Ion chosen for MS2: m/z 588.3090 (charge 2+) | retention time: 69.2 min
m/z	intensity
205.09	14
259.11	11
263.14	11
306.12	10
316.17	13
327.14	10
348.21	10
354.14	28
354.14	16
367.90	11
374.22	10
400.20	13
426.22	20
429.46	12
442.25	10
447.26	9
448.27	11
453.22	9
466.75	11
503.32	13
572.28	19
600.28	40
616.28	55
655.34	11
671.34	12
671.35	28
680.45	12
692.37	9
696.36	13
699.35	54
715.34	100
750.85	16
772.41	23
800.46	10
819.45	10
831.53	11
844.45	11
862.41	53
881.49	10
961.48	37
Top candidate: LTVFVSEHPF
How sure: confident, 99%
PTMs: none | Calculated monoisotopic mass: 1174.6023 Da | Precursor mass error: +1.0 ppm | Explained intensity: 36% | Cleavages seen: 6 of 9 | Measured neutral mass: 1174.603 Da | Residues whose order the peaks leave open: L1-T2, S6-E7, P9-F10
Explained peaks:
y2	263.14
y3	400.20
internal-TVFV	447.26
y5	616.28
y6	715.34
y7	862.41
y8	961.48

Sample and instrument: Peptides were generated by digestion with trypsin. MS/MS acquired on timsTOF Pro.